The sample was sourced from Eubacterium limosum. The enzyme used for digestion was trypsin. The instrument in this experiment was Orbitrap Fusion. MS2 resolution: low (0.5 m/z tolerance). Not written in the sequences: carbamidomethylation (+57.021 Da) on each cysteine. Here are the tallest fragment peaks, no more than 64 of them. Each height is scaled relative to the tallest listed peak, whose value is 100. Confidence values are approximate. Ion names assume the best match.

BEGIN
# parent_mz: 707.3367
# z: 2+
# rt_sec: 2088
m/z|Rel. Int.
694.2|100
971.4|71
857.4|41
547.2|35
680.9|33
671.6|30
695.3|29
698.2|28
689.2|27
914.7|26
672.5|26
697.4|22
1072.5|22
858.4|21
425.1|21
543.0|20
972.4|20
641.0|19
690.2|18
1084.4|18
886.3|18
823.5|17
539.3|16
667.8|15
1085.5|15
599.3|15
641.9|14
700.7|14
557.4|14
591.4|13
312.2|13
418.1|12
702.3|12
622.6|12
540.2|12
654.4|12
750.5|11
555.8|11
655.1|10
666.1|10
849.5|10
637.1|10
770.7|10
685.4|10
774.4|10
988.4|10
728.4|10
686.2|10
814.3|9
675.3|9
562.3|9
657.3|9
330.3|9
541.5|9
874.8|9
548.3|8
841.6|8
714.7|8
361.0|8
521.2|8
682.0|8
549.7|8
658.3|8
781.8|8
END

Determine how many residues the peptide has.
The peptide is 12 residues long.

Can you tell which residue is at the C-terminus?
Arginine (R).

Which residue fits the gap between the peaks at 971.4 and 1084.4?
It works out to 113.0, which fits leucine or isoleucine (L/I) (residue mass 113.1).

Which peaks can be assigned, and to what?
361.0 is y3 | 418.1 is y4 | 547.2 is y5 | 694.2 is y6 | 857.4 is y7 | 971.4 is y8 | 1084.4 is y9 | 599.3 is y10++ | 557.4 is b5 | 312.2 is b3-H2O | 425.1 is b4-H2O | 539.3 is b5-H2O | 702.3 is b6-H2O | 698.2 is p-H2O++ | 548.3 is y5 M+1 | 695.3 is y6 M+1 | 858.4 is y7 M+1 | 972.4 is y8 M+1 | 1085.5 is y9 M+1

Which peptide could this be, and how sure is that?
  ESILNYFEGGER (firm, 99%)

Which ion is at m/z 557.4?
The peak at m/z 557.4 is assigned to b5, which represents the first 5 residues (ESILN), charge 1+.

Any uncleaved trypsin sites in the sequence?
There are none.